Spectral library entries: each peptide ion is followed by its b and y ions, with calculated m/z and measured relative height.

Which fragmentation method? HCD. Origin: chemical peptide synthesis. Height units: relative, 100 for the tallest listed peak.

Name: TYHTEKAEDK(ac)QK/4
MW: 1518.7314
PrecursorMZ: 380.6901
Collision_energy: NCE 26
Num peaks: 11
147.113 8 y1
275.171 7 y2
419.214 42 y10 3+
444.743 25 y7 2+
445.277 11 y3
473.569 100 y11 3+
559.788 32 y9 2+
560.304 42 y4
628.318 9 y10 2+
689.346 10 y5
760.384 8 y6

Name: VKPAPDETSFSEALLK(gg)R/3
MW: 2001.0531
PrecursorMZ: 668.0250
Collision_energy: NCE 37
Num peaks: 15
175.119 48 y1
228.171 18 b2
417.257 36 y2
530.341 87 y3
643.425 76 y4
714.462 100 y5
755.381 5 y12 2+
843.505 47 y6
925.463 5 b9
930.537 87 y7
1077.605 31 y8
1164.637 32 y9
1265.685 18 y10
1394.727 11 y11
1509.754 10 y12

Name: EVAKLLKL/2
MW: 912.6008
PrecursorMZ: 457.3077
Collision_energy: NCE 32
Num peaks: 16
132.102 58 y1
229.118 33 b2
260.197 87 y2
307.734 9 y5 2+
343.252 18 y6 2+
373.281 38 y3
391.760 44 b7 2+
392.786 16 y7 2+
428.250 11 b4
486.365 33 y4
541.334 33 b5
614.460 36 y5
654.419 24 b6
685.497 100 y6
782.513 27 b7
784.565 7 y7

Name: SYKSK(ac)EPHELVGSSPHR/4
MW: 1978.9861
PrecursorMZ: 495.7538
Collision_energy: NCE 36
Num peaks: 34
156.593 6 y2 2+
175.119 38 y1
205.119 39 y3 2+
248.635 9 y4 2+
251.103 5 b2
312.178 36 y2
320.662 3 y6 2+
370.196 2 y7 2+
376.849 3 b9 3+
379.198 3 b3
405.879 2 y11 3+
409.231 100 y3
466.230 3 b4
496.263 43 y4
500.248 21 b8 2+
559.789 6 y10 2+
564.770 53 b9 2+
577.304 4 y15 3+
583.295 18 y5
608.315 9 y11 2+
621.312 37 b10 2+
636.335 4 b5
640.316 64 y6
670.846 6 b11 2+
699.357 6 b12 2+
739.385 25 y7
765.378 11 b6
801.405 1 y14 2+
852.469 16 y8
862.430 2 b7
981.511 10 y9
999.489 1 b8
1118.570 1 y10
1215.623 3 y11

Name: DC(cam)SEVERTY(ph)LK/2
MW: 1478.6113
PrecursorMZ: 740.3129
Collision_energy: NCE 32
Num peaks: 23
147.113 55 y1
260.197 39 y2
276.065 61 b2
363.097 17 b3
492.139 24 b4
494.747 11 y7 2+
503.227 16 y3
559.268 6 y8 2+
591.208 5 b5
602.784 42 y9 2+
604.274 18 y4
610.718 3 b9 2+
682.799 100 y10 2+
720.250 3 b6
760.375 30 y5
876.352 15 b7
889.418 40 y6
977.399 22 b8
988.486 54 y7
1117.529 23 y8
1204.561 78 y9
1220.429 39 b9
1333.513 34 b10

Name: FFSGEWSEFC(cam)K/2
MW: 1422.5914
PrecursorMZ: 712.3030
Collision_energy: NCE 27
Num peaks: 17
147.113 5 y1
295.144 42 b2
307.143 14 y2
382.176 9 b3
439.198 1 b4
454.212 16 y3
565.235 5 y9 2+
568.240 4 b5
583.254 8 y4
638.769 5 y10 2+
670.286 25 y5
754.320 2 b6
856.366 32 y6
985.408 7 y7
1042.430 25 y8
1129.462 100 y9
1276.530 7 y10

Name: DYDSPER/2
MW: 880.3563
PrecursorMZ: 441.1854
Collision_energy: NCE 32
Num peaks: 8
175.119 23 y1
279.098 17 b2
304.162 3 y2
394.124 4 b3
401.214 26 y3
488.246 75 y4
603.273 100 y5
766.337 2 y6

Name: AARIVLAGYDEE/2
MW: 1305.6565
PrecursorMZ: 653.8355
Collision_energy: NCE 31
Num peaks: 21
143.081 2 b2
148.060 56 y1
277.103 20 y2
299.183 12 b3
348.232 2 b7 2+
376.742 5 b8 2+
392.130 20 y3
412.267 8 b4
458.274 3 b9 2+
511.335 48 b5
515.788 7 b10 2+
555.193 5 y4
612.215 5 y5
624.419 71 b6
683.252 8 y6
695.456 98 b7
752.478 77 b8
796.336 7 y7
915.541 64 b9
1030.568 100 b10
1159.611 30 b11